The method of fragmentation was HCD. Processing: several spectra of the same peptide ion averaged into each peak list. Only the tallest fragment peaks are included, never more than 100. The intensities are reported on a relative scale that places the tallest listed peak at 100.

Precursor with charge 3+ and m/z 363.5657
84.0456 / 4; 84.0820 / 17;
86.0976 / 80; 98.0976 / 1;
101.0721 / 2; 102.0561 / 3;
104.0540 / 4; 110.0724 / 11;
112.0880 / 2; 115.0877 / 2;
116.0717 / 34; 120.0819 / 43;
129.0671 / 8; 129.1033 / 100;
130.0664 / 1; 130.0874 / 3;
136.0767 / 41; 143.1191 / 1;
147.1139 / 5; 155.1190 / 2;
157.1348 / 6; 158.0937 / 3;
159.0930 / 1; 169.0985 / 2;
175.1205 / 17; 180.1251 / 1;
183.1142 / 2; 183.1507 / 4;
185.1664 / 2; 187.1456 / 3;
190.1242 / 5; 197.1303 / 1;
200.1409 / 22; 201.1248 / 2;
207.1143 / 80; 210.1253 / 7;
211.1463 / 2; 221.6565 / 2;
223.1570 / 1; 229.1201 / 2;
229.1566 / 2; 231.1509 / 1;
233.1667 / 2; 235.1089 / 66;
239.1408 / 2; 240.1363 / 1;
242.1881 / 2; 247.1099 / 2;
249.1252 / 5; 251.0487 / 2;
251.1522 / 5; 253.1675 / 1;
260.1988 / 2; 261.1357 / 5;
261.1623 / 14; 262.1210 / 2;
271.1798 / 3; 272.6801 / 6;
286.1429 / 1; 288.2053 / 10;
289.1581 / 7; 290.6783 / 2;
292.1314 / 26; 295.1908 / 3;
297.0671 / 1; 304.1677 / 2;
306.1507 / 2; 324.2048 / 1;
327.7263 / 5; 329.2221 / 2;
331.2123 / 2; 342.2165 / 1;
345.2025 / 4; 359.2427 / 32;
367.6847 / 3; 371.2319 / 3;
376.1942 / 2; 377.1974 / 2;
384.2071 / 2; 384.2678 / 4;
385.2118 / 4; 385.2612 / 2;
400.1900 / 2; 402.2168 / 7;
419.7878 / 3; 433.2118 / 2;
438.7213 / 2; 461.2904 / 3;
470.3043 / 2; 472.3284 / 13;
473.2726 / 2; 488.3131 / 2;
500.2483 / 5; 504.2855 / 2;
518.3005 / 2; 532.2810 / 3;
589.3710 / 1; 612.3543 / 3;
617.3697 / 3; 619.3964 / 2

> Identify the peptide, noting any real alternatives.
IKEVFLAIR
Certainty: 99%

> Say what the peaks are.
imm(E-18) at 84.0456 | imm(K-17) at 84.0820 | imm(L/I) at 86.0976 | imm(E) at 102.0561 | imm(R-17) at 112.0880 | imm(F) at 120.0819 | y1-17 at 158.0937 | y1 at 175.1205 | y3^2 at 180.1251 | b2 at 242.1881 | y2-17 at 271.1798 | y2 at 288.2053 | y3-17 at 342.2165 | y3 at 359.2427 | b3 at 371.2319 | internal EVF at 376.1942 | b4 at 470.3043 | y4 at 472.3284 | internal KEVF at 504.2855 | a5 at 589.3710 | b5 at 617.3697 | y5 at 619.3964